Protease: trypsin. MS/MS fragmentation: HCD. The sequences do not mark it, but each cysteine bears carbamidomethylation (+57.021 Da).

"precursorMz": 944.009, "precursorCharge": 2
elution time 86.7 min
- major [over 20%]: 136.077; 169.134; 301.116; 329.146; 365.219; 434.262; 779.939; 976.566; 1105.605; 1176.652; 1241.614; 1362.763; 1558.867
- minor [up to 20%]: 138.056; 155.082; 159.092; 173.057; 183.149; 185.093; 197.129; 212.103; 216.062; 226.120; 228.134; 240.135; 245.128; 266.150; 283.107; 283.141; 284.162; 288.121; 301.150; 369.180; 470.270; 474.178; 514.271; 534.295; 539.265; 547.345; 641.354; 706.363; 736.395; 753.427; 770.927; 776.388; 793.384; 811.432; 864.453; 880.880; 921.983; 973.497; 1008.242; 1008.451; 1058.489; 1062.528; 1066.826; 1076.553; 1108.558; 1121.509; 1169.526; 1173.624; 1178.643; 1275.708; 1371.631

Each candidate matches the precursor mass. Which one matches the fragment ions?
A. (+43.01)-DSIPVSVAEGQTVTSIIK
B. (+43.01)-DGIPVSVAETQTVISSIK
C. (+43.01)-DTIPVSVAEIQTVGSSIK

B
The b and y ion matches total 0 for A, 12 for B and 1 for C.

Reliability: 99%
Ions assigned: 169.134 is int. PV-CO, 197.129 is int. PV, 216.062 is b2, 266.150 is int. PVS-H2O, 284.162 is int. PVS, 301.150 is a3, 329.146 is b3, 434.262 is y4, 547.345 is y5, 770.927 is y15-H2O²⁺, 779.939 is y15²⁺, 976.566 is y9, 1105.605 is y10, 1176.652 is y11, 1241.614 is b12, 1275.708 is y12, 1362.763 is y13, 1558.867 is y15